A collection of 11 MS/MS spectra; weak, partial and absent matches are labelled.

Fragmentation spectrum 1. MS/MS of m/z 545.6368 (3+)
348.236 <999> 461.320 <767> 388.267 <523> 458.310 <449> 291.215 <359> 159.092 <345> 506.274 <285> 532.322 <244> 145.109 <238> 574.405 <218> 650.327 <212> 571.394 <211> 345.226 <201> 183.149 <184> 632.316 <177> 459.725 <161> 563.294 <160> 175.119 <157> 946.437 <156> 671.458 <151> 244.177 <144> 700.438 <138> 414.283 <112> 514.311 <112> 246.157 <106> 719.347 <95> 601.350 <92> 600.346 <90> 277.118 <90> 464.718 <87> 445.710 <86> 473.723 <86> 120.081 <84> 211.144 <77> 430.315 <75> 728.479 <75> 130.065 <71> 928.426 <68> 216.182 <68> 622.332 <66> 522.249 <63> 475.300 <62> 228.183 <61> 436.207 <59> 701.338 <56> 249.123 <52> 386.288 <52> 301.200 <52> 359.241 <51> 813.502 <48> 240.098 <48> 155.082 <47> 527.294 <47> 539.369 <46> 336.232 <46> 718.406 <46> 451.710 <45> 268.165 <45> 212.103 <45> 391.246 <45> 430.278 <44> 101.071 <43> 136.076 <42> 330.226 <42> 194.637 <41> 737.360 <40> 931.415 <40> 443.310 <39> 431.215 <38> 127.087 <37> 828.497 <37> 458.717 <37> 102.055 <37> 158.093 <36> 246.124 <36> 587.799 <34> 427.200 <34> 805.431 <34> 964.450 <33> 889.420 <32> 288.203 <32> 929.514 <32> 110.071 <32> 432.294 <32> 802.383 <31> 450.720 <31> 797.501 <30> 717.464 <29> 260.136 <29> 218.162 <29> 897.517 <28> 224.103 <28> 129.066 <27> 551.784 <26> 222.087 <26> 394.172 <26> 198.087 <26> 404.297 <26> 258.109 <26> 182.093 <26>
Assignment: [+144.1021]-VFDGSST[-18.0106]SGPLLGK[+144.1021]
Conf.: possible, 40%
Next best: [+144.1021]-VFDGSS[-18.0106]TSGPLLGK[+144.1021] (unlikely, 35%); [+144.1021]-VFDGSSTS[-18.0106]GPLLGK[+144.1021] (unlikely, 10%)
Too few site-determining ions to place the modification firmly.
Assigned peaks (top candidate):
120.081	Imm-F
127.087	int GP-28
145.109	tag ion
155.082	int GP
183.149	int PL-28
211.144	int PL
216.182	a(1)
240.098	int SST[-18.0106]-18
244.177	b(1)
258.109	int SST[-18.0106]
268.165	int GPL
291.215	y(1)
330.226	y(2)-18
336.232	y(5)^2+
348.236	y(2)
391.246	b(2)
443.310	y(3)-18
461.320	y(3)
506.274	b(3)
563.294	b(4)
574.405	y(4)
622.332	a(5)
632.316	b(5)-18
650.327	b(5)
671.458	y(5)
719.347	b(6)-18
728.479	y(6)
737.360	b(6)
797.501	y(7)-18
802.383	b(7)-18
889.420	b(8)-18
946.437	b(9)-18
964.450	b(9)

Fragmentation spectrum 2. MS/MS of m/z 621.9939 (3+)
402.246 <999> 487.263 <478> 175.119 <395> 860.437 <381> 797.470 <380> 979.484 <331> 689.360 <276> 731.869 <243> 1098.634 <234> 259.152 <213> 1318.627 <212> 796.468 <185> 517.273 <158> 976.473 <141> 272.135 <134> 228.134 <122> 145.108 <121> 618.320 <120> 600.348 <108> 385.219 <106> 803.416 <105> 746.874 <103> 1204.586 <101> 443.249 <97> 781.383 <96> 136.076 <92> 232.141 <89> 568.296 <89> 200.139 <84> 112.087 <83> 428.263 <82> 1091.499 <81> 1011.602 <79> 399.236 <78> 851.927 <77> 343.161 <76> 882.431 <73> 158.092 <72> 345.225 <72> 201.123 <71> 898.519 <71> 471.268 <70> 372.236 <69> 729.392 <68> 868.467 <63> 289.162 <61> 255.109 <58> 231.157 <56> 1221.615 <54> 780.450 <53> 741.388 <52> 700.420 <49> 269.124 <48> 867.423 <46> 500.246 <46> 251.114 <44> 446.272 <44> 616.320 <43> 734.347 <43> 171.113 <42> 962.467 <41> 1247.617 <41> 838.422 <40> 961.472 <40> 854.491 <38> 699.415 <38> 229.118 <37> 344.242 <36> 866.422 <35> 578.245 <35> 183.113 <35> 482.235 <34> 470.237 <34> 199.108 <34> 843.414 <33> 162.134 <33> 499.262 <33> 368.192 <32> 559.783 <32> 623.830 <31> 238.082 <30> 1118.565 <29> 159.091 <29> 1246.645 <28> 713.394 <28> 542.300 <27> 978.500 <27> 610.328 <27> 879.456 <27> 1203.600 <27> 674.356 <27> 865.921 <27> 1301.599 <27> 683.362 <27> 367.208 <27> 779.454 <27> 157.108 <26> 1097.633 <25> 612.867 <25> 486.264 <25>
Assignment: [+144.1021]-NLDIERPTYTN[+0.9840]LNR
Conf.: confident, 99%
Next best: none close
Assigned peaks:
112.087	Imm-R-17
136.076	Imm-Y
145.108	tag ion
157.108	y(1)-18
158.092	y(1)-17
171.113	int PT-28
175.119	y(1)
199.108	int PT
200.139	int LN-28
201.123	int LD-28
228.134	int LN
229.118	int LD
231.157	a(1)
259.152	b(1)
272.135	y(2)-17
289.162	y(2)
343.161	int N[+0.9840]LN
344.242	a(2)
372.236	b(2)
385.219	y(3)-17
399.236	int IER
402.246	y(3)
443.249	b(6)^2+
470.237	b(3)-17
487.263	b(3)
499.262	y(4)-18
500.246	y(4)-17
517.273	y(4)
542.300	b(8)^2+
559.783	y(9)-17^2+
568.296	y(9)^2+
578.245	int PTYTN[+0.9840]
600.348	b(4)
616.320	p-17^3+
618.320	y(5)
623.830	b(9)^2+
674.356	b(10)^2+
689.360	y(11)^2+
729.392	b(5)
731.869	b(11)^2+
746.874	y(12)^2+
781.383	y(6)
803.416	y(13)^2+
868.467	b(6)-17
882.431	y(7)
961.472	y(8)-18
962.467	y(8)-17
979.484	y(8)
1118.565	y(9)-17
1246.645	b(9)

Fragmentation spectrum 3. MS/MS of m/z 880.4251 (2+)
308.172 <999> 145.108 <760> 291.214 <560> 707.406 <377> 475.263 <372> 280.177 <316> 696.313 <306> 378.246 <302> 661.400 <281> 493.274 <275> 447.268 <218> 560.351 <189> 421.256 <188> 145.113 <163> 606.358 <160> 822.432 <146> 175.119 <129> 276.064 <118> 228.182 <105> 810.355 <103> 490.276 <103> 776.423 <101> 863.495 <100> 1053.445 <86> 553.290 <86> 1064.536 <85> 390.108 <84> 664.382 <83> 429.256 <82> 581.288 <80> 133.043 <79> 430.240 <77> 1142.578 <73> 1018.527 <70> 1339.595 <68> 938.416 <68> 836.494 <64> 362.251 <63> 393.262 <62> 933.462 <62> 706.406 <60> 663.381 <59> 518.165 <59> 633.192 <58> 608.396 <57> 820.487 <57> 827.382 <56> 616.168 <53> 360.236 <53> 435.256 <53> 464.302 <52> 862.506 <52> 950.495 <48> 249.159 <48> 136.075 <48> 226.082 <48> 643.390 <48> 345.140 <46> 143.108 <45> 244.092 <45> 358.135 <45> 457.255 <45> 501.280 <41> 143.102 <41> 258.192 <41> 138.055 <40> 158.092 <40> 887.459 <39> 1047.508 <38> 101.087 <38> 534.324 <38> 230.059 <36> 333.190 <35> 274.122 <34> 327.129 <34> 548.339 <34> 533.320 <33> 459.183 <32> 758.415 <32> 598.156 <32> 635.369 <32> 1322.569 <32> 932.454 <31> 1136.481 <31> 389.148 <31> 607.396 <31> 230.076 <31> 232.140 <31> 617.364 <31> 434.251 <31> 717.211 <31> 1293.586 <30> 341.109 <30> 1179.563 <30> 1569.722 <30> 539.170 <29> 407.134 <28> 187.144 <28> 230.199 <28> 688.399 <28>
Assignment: [+144.1021]-YIC[+57.0215]DNQDTIS[+27.9949]SK[+144.1021]
Conf.: probable, 90%
Next best: none close
Assigned peaks:
133.043	Imm-C(cam)
136.075	Imm-Y
145.108	tag ion
230.076	int DN
244.092	int QD
274.122	int IC[+57.0215]
276.064	int C[+57.0215]D
280.177	a(1)
291.214	y(1)
308.172	b(1)
327.129	int QDT-18
345.140	int QDT
358.135	int DNQ
360.236	y(2)-18
378.246	y(2)
389.148	int IC[+57.0215]D
390.108	int C[+57.0215]DN
393.262	a(2)
421.256	b(2)
459.183	int NQDT
475.263	y(3)-18
493.274	y(3)
518.165	int C[+57.0215]DNQ
553.290	a(3)
581.288	b(3)
606.358	y(4)
696.313	b(4)
707.406	y(5)
810.355	b(5)
822.432	y(6)
933.462	y(7)-17
938.416	b(6)
950.495	y(7)
1047.508	y(8)-17
1053.445	b(7)
1064.536	y(8)
1136.481	b(8)-18
1179.563	y(9)
1322.569	y(10)-17
1339.595	y(10)

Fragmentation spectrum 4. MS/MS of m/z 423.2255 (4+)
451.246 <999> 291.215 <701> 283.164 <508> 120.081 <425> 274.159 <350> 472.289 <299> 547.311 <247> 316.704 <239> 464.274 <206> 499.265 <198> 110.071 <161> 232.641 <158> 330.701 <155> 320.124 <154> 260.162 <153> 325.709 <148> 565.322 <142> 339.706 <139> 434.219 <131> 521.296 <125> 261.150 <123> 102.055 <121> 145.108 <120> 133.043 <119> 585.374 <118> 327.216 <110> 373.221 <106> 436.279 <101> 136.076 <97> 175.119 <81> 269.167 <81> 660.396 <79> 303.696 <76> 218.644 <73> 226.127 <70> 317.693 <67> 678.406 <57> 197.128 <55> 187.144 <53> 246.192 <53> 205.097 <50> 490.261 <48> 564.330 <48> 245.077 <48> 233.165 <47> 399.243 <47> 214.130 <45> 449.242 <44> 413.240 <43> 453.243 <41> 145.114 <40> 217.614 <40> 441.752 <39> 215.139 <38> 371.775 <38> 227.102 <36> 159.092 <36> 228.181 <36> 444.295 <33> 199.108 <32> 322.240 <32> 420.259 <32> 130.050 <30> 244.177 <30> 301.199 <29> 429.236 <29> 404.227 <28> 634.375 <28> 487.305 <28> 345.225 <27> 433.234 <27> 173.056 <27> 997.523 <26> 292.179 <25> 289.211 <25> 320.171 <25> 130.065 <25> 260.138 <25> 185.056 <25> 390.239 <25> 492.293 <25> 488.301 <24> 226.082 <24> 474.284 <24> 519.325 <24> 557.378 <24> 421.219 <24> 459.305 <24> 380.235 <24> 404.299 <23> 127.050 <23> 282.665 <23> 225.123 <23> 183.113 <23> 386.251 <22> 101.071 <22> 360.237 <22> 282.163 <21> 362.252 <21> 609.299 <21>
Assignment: [+144.1021]-S[-18.0106]LHTLFGDELC[+57.0215]K[+144.1021]
Conf.: probable, 85%
Next best: none close
Assigned peaks:
102.055	Imm-E
110.071	Imm-H
120.081	Imm-F
133.043	Imm-C(cam)
145.108	tag ion
173.056	int GD
187.144	int TL-28
197.128	int TL-18
205.097	int FG
214.130	b(1)
215.139	int TL
217.614	y(2)-17^2+
226.127	y(2)^2+
232.641	b(3)^2+
245.077	int DE
274.159	b(4)-18^2+
282.665	y(3)^2+
283.164	b(4)^2+
291.215	y(1)
320.124	int FGD
327.216	b(2)
330.701	b(5)-18^2+
339.706	b(5)^2+
413.240	b(6)^2+
433.234	y(2)-18
434.219	y(2)-17
436.279	a(3)
441.752	b(7)^2+
451.246	y(2)
464.274	b(3)
490.261	b(8)-18^2+
499.265	b(8)^2+
547.311	b(4)-18
564.330	y(3)
565.322	b(4)
660.396	b(5)-18
678.406	b(5)
997.523	b(8)

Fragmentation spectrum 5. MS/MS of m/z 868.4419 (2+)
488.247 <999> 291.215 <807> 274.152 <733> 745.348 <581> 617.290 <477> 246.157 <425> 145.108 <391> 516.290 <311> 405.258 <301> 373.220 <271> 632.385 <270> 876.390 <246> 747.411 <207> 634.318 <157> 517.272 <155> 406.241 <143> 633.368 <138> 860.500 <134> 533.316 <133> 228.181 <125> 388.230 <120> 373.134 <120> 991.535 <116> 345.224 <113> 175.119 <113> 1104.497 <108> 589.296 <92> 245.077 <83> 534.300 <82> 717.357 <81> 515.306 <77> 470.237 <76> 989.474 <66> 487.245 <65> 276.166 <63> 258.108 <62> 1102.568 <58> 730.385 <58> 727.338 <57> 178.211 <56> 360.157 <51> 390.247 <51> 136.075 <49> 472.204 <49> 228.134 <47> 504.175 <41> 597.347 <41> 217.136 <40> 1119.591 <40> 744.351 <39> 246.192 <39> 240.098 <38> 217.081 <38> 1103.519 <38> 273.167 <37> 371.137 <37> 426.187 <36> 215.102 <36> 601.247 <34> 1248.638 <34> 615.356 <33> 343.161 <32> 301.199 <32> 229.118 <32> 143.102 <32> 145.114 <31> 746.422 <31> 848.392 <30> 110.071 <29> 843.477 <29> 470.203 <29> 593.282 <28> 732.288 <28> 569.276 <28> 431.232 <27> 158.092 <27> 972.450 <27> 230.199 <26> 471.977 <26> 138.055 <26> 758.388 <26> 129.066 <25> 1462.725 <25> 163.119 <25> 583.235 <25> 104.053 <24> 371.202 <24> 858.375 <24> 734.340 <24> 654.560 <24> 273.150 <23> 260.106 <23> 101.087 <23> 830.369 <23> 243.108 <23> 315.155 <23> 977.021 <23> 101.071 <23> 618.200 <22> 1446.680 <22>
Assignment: [+144.1021]-EVDEQMLN[+0.9840]VQNK[+144.1021]
Conf.: likely, 80%
Next best: [+144.1021]-EVDEQMLNVQN[+0.9840]K[+144.1021] (unlikely, 15%)
Too few site-determining ions to place the modification firmly.
Assigned peaks (top candidate):
101.071	Imm-Q
104.053	Imm-M
145.108	tag ion
215.102	int VD
217.081	int DE-28
228.134	int VQ
229.118	int LN[+0.9840]
240.098	int EQ-18
243.108	int QN
245.077	int DE
246.157	a(1)
258.108	int EQ
260.106	int QM
274.152	b(1)
291.215	y(1)
343.161	int N[+0.9840]VQ
345.224	a(2)
360.157	int MLN[+0.9840]
373.134	int DEQ
373.220	b(2)
388.230	y(2)-17
405.258	y(2)
470.237	b(3)-18
472.204	int VDEQ
488.247	b(3)
504.175	int DEQM
515.306	y(3)-18
516.290	y(3)-17
533.316	y(3)
589.296	a(4)
615.356	y(4)-17
617.290	b(4)
632.385	y(4)
717.357	a(5)
727.338	b(5)-18
730.385	y(5)-17
745.348	b(5)
747.411	y(5)
843.477	y(6)-17
848.392	a(6)
858.375	b(6)-18
860.500	y(6)
876.390	b(6)
972.450	b(7)-17
989.474	b(7)
991.535	y(7)
1102.568	y(8)-17
1104.497	b(8)
1119.591	y(8)
1248.638	y(9)
1462.725	y(11)

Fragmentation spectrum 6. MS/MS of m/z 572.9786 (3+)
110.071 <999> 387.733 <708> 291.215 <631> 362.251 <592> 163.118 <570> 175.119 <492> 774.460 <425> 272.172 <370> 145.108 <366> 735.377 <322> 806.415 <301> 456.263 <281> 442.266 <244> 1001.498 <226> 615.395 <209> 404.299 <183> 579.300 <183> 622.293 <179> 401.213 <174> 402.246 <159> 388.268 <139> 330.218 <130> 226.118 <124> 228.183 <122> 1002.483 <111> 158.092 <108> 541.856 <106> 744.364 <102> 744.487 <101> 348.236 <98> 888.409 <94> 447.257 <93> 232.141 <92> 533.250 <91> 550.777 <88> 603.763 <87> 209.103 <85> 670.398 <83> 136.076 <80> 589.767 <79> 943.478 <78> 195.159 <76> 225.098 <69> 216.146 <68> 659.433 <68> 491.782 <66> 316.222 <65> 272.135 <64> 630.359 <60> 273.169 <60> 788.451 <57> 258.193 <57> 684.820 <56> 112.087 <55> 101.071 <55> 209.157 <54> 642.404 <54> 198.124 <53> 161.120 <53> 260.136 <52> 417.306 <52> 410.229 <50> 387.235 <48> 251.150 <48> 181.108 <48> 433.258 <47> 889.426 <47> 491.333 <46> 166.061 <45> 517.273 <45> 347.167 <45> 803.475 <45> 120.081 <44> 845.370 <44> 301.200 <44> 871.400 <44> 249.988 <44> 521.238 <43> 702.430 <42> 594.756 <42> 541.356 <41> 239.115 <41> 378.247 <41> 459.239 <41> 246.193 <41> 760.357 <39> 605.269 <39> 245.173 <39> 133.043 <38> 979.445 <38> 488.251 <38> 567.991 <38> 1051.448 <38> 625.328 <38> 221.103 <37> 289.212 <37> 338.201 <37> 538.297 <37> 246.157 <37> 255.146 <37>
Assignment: [+144.1021]-K[+144.1021]IEDHAISYT[-18.0106]NR
Conf.: possible, 50%
Next best: [+144.1021]-K[+144.1021]IEDHAIS[-18.0106]YTNR (possible, 40%)
Too few site-determining ions to place the modification firmly.
Assigned peaks (top candidate):
110.071	Imm-H
112.087	Imm-R-17
136.076	Imm-Y
145.108	tag ion
158.092	y(1)-17
175.119	y(1)
209.157	b(1)^2+
272.135	y(2)-17
330.218	b(3)^2+
387.733	b(4)^2+
417.306	b(1)
447.257	b(5)-18^2+
456.263	b(5)^2+
491.782	b(6)^2+
521.238	y(9)-17^2+
605.269	y(5)-17
622.293	y(5)
642.404	b(3)-17
659.433	b(3)
735.377	y(6)
774.460	b(4)
806.415	y(7)
943.478	y(8)

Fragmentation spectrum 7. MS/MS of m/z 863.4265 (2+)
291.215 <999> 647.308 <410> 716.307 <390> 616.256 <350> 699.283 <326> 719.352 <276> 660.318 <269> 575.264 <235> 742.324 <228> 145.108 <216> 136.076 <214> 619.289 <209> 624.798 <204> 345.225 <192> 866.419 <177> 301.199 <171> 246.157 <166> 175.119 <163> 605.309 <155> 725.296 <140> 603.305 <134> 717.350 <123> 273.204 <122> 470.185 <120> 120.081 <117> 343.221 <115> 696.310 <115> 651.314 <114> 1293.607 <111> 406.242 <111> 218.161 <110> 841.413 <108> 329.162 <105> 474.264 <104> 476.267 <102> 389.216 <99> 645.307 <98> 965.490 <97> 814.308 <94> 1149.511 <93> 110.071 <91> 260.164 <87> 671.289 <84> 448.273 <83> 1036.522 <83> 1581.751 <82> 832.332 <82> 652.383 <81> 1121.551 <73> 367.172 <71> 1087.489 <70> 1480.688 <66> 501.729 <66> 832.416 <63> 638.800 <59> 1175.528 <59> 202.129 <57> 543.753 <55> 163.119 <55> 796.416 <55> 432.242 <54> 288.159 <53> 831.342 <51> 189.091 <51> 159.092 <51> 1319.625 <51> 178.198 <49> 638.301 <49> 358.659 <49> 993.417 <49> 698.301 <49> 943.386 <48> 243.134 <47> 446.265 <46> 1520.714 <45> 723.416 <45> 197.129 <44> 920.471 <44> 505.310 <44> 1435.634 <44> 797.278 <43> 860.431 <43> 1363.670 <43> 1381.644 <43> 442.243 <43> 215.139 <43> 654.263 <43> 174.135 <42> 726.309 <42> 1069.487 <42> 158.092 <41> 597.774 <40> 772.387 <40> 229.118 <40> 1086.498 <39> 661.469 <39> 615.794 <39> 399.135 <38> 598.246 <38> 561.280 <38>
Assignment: no reliable match

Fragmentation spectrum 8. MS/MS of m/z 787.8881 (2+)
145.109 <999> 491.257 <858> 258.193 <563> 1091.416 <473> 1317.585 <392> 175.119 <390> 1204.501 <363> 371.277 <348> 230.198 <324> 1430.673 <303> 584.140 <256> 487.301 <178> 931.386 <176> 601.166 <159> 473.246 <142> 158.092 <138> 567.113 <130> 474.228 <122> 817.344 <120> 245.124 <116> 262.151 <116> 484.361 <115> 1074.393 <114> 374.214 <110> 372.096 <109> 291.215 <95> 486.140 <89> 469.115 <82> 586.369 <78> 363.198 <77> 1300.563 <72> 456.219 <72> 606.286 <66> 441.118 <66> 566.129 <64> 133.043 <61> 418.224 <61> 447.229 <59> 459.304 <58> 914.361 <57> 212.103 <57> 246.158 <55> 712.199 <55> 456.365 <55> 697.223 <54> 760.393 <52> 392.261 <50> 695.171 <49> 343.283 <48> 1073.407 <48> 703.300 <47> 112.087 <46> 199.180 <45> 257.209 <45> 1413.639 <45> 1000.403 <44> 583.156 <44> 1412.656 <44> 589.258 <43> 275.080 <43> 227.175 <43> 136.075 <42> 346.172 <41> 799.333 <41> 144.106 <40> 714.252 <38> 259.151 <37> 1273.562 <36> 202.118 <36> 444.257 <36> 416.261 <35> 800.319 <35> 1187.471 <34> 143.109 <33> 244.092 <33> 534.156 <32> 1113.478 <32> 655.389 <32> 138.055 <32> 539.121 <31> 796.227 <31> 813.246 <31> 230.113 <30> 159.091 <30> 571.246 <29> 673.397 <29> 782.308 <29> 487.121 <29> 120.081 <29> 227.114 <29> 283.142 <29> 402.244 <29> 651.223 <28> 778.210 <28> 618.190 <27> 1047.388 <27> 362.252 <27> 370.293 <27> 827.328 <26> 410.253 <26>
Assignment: [+144.1021]-ILIC[+57.0215]D[-18.0106]NNDQTSR
Conf.: probable, 85%
Next best: none close
Assigned peaks:
112.087	Imm-R-17
133.043	Imm-C(cam)
145.109	tag ion
158.092	y(1)-17
175.119	y(1)
199.180	int LI-28
202.118	int QT-28
212.103	int QT-18
227.175	int LI
230.113	int QT
230.198	a(1)
244.092	int DQ
245.124	y(2)-17
258.193	b(1)
262.151	y(2)
343.283	a(2)
346.172	y(3)-17
363.198	y(3)
371.277	b(2)
372.096	int C[+57.0215]D[-18.0106]N
456.365	a(3)
473.246	y(4)-18
474.228	y(4)-17
484.361	b(3)
486.140	int C[+57.0215]D[-18.0106]NN
491.257	y(4)
589.258	y(5)-17
606.286	y(5)
703.300	y(6)-17
817.344	y(7)-17
914.361	y(8)-17
931.386	y(8)
1073.407	y(9)-18
1074.393	y(9)-17
1091.416	y(9)
1187.471	y(10)-17
1204.501	y(10)
1300.563	y(11)-17
1317.585	y(11)

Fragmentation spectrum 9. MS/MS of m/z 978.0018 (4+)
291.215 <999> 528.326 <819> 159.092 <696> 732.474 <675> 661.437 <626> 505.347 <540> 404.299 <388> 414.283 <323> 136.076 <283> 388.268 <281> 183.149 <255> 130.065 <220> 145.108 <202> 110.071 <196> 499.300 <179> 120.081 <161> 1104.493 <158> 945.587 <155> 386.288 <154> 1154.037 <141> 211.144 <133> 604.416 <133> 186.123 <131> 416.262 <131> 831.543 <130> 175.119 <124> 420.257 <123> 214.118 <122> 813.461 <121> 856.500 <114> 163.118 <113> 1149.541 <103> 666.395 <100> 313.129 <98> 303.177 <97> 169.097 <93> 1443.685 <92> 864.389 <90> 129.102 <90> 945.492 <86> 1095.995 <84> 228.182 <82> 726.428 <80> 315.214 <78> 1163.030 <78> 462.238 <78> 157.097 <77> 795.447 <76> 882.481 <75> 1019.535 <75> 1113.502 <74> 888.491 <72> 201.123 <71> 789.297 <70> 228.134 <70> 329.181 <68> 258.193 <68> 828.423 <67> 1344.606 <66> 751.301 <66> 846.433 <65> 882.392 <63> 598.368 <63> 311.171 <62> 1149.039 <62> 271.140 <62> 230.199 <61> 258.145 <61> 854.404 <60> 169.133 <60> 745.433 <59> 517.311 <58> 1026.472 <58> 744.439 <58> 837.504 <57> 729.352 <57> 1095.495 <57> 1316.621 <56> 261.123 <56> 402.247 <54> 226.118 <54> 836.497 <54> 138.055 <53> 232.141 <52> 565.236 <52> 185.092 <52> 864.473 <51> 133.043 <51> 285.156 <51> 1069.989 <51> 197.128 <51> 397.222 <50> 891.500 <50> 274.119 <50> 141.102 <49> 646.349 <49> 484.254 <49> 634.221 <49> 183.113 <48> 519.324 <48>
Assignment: [+144.1021]-LGVNPTSC[+47.9847]HGWVLGEHGDSSVPIWSGVNVAGVTLK[+144.1021]
Conf.: probable, 85%
Next best: none close
Assigned peaks:
110.071	Imm-H
129.102	int GV-28
145.108	tag ion
157.097	int GV
159.092	Imm-W
169.133	int VP-28
183.113	int VT-18
183.149	int PI-28
186.123	int VN-28
197.128	int VP
201.123	int VT
211.144	int PI
214.118	int VN
228.134	int VAG
230.199	a(1)
258.145	int GVT
258.193	b(1)
271.140	int GVN
274.119	int WS
285.156	int NVA
291.215	y(1)
311.171	int VNP
315.214	b(2)
329.181	int AGVT
386.288	a(3)
397.222	int PIW
404.299	y(2)
414.283	b(3)
484.254	int PIWS
505.347	y(3)
528.326	b(4)
604.416	y(4)
661.437	y(5)
726.428	b(6)
732.474	y(6)
744.439	y(13)^2+
795.447	b(7)-18
813.461	b(7)
831.543	y(7)
945.587	y(8)
1026.472	b(18)^2+
1069.989	b(19)^2+
1104.493	b(20)-18^2+
1113.502	b(20)^2+
1154.037	b(21)-18^2+
1163.030	b(21)^2+
1316.621	a(11)
1344.606	b(11)
1443.685	b(12)

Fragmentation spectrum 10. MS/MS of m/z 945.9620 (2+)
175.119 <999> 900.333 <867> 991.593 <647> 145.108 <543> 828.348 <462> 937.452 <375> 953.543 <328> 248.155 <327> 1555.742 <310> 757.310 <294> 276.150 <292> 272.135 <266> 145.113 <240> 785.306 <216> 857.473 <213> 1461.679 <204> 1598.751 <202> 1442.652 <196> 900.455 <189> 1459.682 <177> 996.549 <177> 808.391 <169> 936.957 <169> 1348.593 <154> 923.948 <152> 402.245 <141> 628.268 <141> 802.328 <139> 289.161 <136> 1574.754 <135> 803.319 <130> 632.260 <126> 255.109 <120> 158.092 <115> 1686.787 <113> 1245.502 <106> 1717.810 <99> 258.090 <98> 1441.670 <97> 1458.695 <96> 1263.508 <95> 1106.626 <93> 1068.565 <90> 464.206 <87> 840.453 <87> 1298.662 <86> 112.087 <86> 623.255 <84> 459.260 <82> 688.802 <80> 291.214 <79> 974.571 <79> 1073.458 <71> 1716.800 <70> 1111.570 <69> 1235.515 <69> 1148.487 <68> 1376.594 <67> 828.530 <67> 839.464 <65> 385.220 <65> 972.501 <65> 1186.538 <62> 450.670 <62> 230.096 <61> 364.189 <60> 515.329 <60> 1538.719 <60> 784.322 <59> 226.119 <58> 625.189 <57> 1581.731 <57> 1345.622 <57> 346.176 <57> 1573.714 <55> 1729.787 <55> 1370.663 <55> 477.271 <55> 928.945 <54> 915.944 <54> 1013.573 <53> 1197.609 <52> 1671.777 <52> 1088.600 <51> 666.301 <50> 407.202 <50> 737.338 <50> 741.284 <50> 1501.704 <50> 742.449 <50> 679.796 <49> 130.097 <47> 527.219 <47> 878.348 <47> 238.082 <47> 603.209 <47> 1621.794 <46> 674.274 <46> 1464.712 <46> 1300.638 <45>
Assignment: [+144.1021]-MPC[+57.0215]TEDYLSLILNR, carrying a sodium ion in place of a proton (+21.982 Da) at an undetermined site
Conf.: probable, 90%
Next best: none close
Assigned peaks:
112.087	Imm-R-17
145.108	tag ion
158.092	y(1)-17
175.119	y(1)
230.096	int PC[+57.0215]-28
248.155	a(1)
258.090	int PC[+57.0215]
272.135	y(2)-17
276.150	b(1)
289.161	y(2)
346.176	int YLS-18
364.189	int YLS
385.220	y(3)-17
402.245	y(3)
477.271	int YLSL
515.329	y(4)
625.189	int PC[+57.0215]TE[+21.9819]D
757.310	a(5)
785.306	b(5)
808.391	y(13)^2+
828.530	y(7)
900.333	b(6)
936.957	p-18^2+
937.452	p-17^2+
974.571	y(8)-17
991.593	y(8)
1088.600	y(9)-18
1106.626	y(9)
1235.515	a(9)
1245.502	b(9)-18
1263.508	b(9)
1348.593	a(10)
1376.594	b(10)
1501.704	y(12)-17
1598.751	y(13)-17
1716.800	b(13)
1717.810	b(13) 13C

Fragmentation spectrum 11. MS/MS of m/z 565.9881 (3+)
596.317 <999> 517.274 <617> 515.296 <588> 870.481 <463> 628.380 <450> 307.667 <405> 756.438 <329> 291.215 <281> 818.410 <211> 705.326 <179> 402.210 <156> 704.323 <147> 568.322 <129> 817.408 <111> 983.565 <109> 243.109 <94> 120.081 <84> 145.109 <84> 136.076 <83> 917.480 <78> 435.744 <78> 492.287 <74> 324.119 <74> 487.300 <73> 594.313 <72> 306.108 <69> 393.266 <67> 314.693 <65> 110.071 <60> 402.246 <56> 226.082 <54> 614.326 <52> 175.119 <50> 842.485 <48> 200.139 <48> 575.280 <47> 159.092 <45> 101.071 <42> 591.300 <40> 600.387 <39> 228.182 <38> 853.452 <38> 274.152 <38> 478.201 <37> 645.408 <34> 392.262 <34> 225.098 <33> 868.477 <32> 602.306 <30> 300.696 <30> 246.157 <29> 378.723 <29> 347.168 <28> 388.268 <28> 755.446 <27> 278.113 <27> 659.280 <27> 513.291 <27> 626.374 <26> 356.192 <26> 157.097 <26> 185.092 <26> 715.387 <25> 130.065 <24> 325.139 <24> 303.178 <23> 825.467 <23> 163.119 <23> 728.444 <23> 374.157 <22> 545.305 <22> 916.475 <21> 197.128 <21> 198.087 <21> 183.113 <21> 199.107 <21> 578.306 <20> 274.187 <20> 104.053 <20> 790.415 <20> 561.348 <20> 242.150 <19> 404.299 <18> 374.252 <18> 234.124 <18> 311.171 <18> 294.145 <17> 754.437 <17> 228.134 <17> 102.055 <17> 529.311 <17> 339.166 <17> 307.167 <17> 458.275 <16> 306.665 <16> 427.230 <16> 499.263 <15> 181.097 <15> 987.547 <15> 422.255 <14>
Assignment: [+144.1021]-EQLIQNLVPED[-18.0106]K[+144.1021]
Conf.: likely, 65%
Next best: [+144.1021]-EQLIQNLVPE[-18.0106]DK[+144.1021] (unlikely, 25%)
Too few site-determining ions to place the modification firmly.
Assigned peaks (top candidate):
101.071	Imm-Q
102.055	Imm-E
145.109	tag ion
197.128	int VP
200.139	int NL-28
228.134	int NL
242.150	int QL
243.109	int QN
246.157	a(1)
274.152	b(1)
274.187	y(1)-17
291.215	y(1)
306.108	int PED[-18.0106]-18
307.667	y(4)^2+
324.119	int PED[-18.0106]
356.192	int IQN
402.210	b(2)
487.300	a(3)
499.263	y(3)-18
515.296	b(3)
517.274	y(3)
596.317	y(4)-18
600.387	a(4)
614.326	y(4)
628.380	b(4)
728.444	a(5)
756.438	b(5)
842.485	a(6)
853.452	b(6)-17
870.481	b(6)
983.565	b(7)

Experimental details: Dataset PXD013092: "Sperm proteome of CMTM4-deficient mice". The origin of the sample is Mus musculus. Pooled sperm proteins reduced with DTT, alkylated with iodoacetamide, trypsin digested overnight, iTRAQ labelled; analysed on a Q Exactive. Sample conditions: material: sperm; itraq mix: Cmtm4 knockout and wild type. For digestion, trypsin was used. The peptides were measured on Q Exactive.